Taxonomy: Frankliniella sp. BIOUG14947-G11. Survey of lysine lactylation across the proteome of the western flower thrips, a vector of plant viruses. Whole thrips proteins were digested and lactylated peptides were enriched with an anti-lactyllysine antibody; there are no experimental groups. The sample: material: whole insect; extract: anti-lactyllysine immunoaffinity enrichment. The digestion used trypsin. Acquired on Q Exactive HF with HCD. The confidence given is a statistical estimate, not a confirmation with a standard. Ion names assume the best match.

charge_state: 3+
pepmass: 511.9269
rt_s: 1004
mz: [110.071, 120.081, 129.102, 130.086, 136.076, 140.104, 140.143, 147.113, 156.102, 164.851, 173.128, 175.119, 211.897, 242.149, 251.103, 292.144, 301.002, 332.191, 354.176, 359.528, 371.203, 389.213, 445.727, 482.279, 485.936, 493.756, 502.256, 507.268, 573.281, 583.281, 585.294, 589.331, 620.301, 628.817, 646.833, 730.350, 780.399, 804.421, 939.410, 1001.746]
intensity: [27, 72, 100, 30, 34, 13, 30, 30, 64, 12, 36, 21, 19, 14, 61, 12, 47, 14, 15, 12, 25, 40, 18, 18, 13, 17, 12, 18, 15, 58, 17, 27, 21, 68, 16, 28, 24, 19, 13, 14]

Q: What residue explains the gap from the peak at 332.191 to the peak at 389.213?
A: For a gap of 57.022, the match is glycine (G), with residue mass 57.021.

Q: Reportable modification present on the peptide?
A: Yes, the peptide carries lactylation on K10.

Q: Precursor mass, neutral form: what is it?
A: Subtract 1.00728 from the m/z and multiply the result by 3: 1532.759 Da.

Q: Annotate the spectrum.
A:
120.081  b3-H2O^2
129.102  y1-H2O
130.086  y1-NH3
147.113  y1
292.144  b6^2
332.191  y3
354.176  b4-NH3
371.203  b4
389.213  y4
573.281  b10^2
583.281  b6
589.331  y5
730.350  b7
804.421  y7

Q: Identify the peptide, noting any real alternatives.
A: KGANPDFSQK(+72.02)GANK (0.90)

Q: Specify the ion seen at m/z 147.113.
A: m/z 147.113: y1, the last residue (K), charge 1+.

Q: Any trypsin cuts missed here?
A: 1 in total, after K1.

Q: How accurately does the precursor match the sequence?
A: The error is +0.4 ppm, given a calculated m/z of 511.9267.